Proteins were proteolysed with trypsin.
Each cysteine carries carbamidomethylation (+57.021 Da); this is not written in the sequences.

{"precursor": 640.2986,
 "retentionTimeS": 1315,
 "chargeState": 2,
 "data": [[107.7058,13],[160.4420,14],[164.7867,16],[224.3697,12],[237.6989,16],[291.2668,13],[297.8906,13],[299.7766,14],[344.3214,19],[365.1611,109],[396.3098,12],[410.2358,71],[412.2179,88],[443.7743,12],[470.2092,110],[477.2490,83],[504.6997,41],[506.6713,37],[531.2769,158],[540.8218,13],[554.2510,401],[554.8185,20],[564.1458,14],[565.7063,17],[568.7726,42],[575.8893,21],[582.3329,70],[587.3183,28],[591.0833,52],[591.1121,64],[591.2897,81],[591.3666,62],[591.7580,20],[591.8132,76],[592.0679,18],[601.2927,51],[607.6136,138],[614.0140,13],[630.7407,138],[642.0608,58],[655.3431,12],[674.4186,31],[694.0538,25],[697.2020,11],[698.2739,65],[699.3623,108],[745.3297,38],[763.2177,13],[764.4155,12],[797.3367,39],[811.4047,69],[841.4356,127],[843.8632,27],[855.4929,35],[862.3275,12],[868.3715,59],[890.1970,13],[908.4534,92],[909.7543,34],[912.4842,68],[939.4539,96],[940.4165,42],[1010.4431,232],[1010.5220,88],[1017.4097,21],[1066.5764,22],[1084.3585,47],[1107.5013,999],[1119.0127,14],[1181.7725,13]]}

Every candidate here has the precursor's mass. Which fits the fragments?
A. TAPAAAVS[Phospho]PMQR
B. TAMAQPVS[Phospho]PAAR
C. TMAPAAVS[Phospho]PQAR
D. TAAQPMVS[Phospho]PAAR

Option A: TAPAAAVS[Phospho]PMQR.

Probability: 99%
Annotated peaks:
b5	412.22
y8 2+	470.21
y4	531.28
y10 2+	554.25
b7	582.33
y5	698.27
y6-H3PO4	699.36
y6	797.34
y8-H3PO4	841.44
y7	868.37
y9-H3PO4	912.48
y9	1010.44
y10	1107.50